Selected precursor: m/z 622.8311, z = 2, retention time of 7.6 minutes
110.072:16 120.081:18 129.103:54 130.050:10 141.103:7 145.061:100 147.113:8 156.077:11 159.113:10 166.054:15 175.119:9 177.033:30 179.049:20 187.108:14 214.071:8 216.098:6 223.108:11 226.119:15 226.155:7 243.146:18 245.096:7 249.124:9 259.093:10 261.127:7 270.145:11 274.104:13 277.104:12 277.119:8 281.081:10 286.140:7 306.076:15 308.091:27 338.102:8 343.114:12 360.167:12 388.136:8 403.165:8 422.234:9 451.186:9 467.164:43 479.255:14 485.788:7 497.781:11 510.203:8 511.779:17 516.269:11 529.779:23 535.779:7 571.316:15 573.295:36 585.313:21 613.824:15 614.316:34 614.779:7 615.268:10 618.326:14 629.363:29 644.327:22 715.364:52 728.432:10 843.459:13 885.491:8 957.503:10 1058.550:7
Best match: VSTNKAQRHFG
Confidence in the match: 0.99
Share of listed intensity explained: 37%
Backbone bonds with an ion: 10 of 10
Protein match: 3 beta-hydroxysteroid dehydrogenase type 7 (Hsd3b7, Q9EQC1)
Protein positions: 333-343
Protein's organism: Mus musculus
Observed mass: 1243.648 Da
Order taken from the database: none
Assignments: y2 223.11, y3 360.17, y4 516.27, y5 644.33, y6 715.36, y7 843.46, y7 2+ 422.23, y8 957.50, y8 2+ 479.26, y9 1058.55, y9 2+ 529.78, y10 2+ 573.30, b2 187.11, b8 885.49, b9 2+ 511.78, b10 2+ 585.31, b3-H2O 270.15, a2 159.11, prec-H2O 2+ 613.82, prec-NH3 2+ 614.32, immonium H 110.07, immonium F 120.08

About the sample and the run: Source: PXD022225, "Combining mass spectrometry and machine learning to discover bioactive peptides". The sample is from Mus musculus. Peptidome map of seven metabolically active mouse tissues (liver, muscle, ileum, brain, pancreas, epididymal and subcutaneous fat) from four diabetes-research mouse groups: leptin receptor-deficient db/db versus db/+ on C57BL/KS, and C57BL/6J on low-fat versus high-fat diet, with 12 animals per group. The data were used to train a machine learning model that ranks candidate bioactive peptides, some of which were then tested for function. Enzyme field: none; sample not digested. The experiment used HCD for fragmentation.